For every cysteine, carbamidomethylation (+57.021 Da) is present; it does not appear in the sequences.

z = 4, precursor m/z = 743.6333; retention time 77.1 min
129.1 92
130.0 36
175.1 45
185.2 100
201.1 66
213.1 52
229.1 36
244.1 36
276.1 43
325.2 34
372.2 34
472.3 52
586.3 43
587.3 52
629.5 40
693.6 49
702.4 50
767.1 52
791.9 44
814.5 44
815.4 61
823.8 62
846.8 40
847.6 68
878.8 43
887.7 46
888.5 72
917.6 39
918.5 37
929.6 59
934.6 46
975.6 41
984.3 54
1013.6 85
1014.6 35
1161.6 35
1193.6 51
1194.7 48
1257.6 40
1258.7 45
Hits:
1. IDKGLAEEADGVQLM(+15.99)KPM(+15.99)PTLDDLLAR, almost certain, 99%
Mods: oxidation on M15 and oxidation on M18
Error: -0.0 ppm
Intensity explained: 38%
Cleavages seen: 12 of 26
Protein match: Fructose-bisphosphate aldolase class 1 (MSMEG_3507, A0QY23)
Protein positions: 104-130
Species: Mycolicibacterium smegmatis
Observed mass: 2970.504 Da
Peak assignments: 175.1 [y1]; 201.1 [a2]; 229.1 [b2]; 472.3 [y4]; 587.3 [y5]; 629.5 [y11++]; 693.6 [y12++]; 702.4 [y6]; 767.1 [y13++]; 815.4 [y7]; 823.8 [y14++]; 887.7 [y15++]; 1013.6 [y9]; 1014.6 [y9 M+1]; 1257.6 [y11]

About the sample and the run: The sample was sourced from Mycolicibacterium smegmatis. Proteins were cut into peptides with trypsin. Analysis was carried out on Orbitrap Fusion. MS2 resolution: low (0.5 m/z tolerance).